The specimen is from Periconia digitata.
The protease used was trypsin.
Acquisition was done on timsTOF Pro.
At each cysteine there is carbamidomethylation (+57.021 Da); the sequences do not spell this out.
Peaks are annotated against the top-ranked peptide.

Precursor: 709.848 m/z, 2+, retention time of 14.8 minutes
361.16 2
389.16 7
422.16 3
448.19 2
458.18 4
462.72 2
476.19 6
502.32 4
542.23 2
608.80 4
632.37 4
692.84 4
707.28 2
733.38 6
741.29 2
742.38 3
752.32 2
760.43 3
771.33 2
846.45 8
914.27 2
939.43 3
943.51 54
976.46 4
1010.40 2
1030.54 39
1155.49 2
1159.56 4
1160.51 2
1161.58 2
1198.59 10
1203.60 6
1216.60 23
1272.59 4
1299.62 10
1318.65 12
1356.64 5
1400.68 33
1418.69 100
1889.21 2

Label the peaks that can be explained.
502.32 = y4; 846.45 = y7; 943.51 = y8; 1030.54 = y9; 1159.56 = y10; 1216.60 = y11; 608.80 = y11^2+; 389.16 = b4; 476.19 = b5; 1272.59 = b12; 742.38 = y6-NH3; 1198.59 = y11-H2O; 1299.62 = y12-H2O; 458.18 = b5-H2O; 1418.69 = p

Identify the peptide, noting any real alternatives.
TTGESPSQEEIIK (near certain, 99%)